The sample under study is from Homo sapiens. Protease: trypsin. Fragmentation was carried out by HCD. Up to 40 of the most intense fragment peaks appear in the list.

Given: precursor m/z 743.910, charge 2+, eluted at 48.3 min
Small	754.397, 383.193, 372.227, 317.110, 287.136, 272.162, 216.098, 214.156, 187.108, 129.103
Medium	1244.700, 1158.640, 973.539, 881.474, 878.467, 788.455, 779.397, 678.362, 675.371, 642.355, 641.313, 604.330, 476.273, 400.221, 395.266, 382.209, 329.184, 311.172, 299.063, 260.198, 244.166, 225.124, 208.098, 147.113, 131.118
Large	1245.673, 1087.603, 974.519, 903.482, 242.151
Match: IQSALADIAQSQ(deam)LK - 0.95
Calculated monoisotopic mass: 1485.8039 Da | Explained intensity: 77% | Backbone bonds with an ion: 11 of 13 | Protein match: Mediator of RNA polymerase II transcription subunit 21 (MED21, Q13503) | Location: 118-131 | Protein's organism: Homo sapiens | Precursor neutral mass: 1485.805 Da
Fragment ions: 129.103 (y1-H2O+) | 147.113 (y1+) | 214.156 (a2+) | 216.098 (QS internal) | 225.124 (b2-NH3+) | 242.151 (b2+) | 260.198 (y2+) | 272.162 (SAL internal) | 287.136 (QSA internal) | 311.172 (b3-H2O+) | 329.184 (b3+) | 372.227 (a4+) | 382.209 (b4-H2O+) | 383.193 (b4-NH3+) | 400.221 (b4+) | 476.273 (y4+) | 604.330 (y5+) | 675.371 (y6+) | 678.362 (y13-H2O++) | 788.455 (y7+) | 903.482 (y8+) | 974.519 (y9+) | 1087.603 (y10+) | 1158.640 (y11+) | 1245.673 (y12+)